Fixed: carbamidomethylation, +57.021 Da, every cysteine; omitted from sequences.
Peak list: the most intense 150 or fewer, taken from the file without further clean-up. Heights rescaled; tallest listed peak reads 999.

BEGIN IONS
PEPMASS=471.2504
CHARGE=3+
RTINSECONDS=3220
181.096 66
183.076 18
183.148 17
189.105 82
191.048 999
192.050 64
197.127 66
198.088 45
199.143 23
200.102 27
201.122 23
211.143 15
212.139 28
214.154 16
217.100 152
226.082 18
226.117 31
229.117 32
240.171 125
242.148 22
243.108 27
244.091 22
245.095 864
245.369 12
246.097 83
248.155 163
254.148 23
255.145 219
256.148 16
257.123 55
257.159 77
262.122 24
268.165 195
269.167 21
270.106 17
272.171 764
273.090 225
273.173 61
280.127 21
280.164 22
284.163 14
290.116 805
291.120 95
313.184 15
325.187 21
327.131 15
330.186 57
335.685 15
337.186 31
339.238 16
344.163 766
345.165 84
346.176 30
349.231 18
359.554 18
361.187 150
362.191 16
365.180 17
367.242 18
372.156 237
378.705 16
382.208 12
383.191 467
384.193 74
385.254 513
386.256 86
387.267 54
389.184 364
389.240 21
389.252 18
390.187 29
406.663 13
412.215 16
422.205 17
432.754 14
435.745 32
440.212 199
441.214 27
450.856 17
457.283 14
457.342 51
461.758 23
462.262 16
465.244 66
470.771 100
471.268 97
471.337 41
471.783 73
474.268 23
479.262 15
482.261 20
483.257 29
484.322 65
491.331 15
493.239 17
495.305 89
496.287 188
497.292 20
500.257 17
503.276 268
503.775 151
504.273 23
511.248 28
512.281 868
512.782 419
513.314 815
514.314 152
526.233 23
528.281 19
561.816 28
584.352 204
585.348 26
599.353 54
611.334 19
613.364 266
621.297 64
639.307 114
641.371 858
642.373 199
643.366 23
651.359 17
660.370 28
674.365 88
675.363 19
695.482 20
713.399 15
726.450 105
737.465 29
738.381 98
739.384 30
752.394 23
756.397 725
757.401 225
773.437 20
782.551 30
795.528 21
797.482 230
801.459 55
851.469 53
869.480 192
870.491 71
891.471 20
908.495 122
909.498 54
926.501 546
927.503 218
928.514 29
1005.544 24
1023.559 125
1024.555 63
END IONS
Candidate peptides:
* (carb)-M(ox)VVPGLDGAQIPR - secure
Mods: carbamylation on the N-terminus and oxidation on M1
Chemical formula: C60H102N18O19S
Calculated monoisotopic mass: 1410.7289 Da
Precursor error: +0.3 ppm
Explained intensity: 70%
Species: Homo sapiens
Residues whose order the peaks leave open: P12-R13
Assignments: 183.148 (internal IP-CO) | 191.048 (b1) | 192.050 (b1 iso1) | 197.127 (internal VP) | 199.143 (internal VV) | 200.102 (internal AQ) | 201.122 (internal LD-CO) | 211.143 (internal IP) | 214.154 (internal QI-CO) | 226.117 (b2-CH4SO) | 229.117 (internal LD) | 242.148 (internal QI) | 244.091 (internal DGA) | 254.148 (internal VPG) | 255.145 (y2-NH3) | 256.148 (y2-NH3 iso1) | 257.123 (internal GAQ) | 257.159 (y4++) | 262.122 (a2) | 268.165 (internal PGL) | 269.167 (internal PGL iso1) | 272.171 (y2) | 273.173 (y2 iso1) | 284.163 (y5-NH3++) | 290.116 (b2) | 291.120 (b2 iso1) | 313.184 (internal AQI) | 325.187 (b3-CH4SO) | 361.187 (a3) | 362.191 (a3 iso1) | 367.242 (y3-H2O) | 378.705 (y7++) | 383.191 (internal PGLD) | 384.193 (internal PGLD iso1) | 385.254 (y3) | 386.256 (y3 iso1) | 389.184 (b3) | 390.187 (b3 iso1) | 440.212 (internal PGLDG) | 441.214 (internal PGLDG iso1) | 465.244 (precursor-H2O+++) | 479.262 (b5-CH4SO) | 495.305 (y4-H2O) | 496.287 (y4-NH3) | 497.292 (y4-NH3 iso1) | 503.276 (y10-H2O++) | 503.775 (y10-H2O++ iso1) | 504.273 (y10-H2O++ iso2) | 511.248 (internal PGLDGA) | 512.281 (y10++) | 512.782 (y10++ iso1) | 513.314 (y4) | 514.314 (y4 iso1) | 561.816 (y11++) | 584.352 (y5) | 641.371 (y6) | 642.373 (y6 iso1) | 738.381 (y7-H2O) | 739.384 (y7-H2O iso1) | 756.397 (y7) | 757.401 (y7 iso1) | 851.469 (y8-H2O) | 869.480 (y8) | 870.491 (y8 iso1) | 908.495 (y9-H2O) | 909.498 (y9-H2O iso1) | 926.501 (y9) | 927.503 (y9 iso1) | 928.514 (y9 iso2) | 1005.544 (y10-H2O) | 1023.559 (y10) | 1024.555 (y10 iso1)

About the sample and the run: The sample originates from Homo sapiens. The protease here was trypsin. The experiment used HCD for fragmentation.